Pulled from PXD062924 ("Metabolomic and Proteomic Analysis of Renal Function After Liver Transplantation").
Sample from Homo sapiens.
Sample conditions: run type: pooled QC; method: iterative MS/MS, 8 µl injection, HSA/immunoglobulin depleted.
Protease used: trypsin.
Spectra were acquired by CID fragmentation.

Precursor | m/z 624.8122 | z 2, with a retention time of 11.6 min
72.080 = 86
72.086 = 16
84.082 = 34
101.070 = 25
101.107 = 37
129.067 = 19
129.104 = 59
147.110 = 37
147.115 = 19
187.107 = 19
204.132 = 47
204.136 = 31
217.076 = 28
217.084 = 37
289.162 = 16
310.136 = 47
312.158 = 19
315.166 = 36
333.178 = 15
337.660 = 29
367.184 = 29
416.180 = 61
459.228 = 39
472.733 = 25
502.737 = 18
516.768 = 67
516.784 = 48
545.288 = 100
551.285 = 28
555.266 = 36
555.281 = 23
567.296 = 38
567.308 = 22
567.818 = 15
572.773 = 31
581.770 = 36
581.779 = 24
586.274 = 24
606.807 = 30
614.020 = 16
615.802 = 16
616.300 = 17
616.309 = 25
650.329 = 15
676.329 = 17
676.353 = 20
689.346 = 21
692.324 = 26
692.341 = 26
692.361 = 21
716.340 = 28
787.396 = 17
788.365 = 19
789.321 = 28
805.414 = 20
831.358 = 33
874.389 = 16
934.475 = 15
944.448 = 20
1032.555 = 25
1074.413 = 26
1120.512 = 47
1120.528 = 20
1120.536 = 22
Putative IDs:
- DTVQIHDITGK and a sodium ion in place of a proton (+21.982 Da), position not fixed by the fragments - fairly confident
Organism: Homo sapiens
Observed mass: 1247.610 Da
Fragment annotation:
immonium V	72.080
immonium K-NH3	84.082
immonium Q	101.070
immonium K	101.107
y1-H2O+	129.104
y1+	147.115
y2-NH3+	187.107
y2+	204.136
b2+	217.084
y6-H2O++	337.660
b7++	416.180
b8++	472.733
y9++	516.784
y5+	555.281
y10++	567.296
prec-H2O++	615.802
prec-NH3++	616.300
b6-H2O+	676.353
y6+	692.341
y7-H2O+	787.396
y7+	805.414
b7+	831.358
b8+	944.448
y9+	1032.555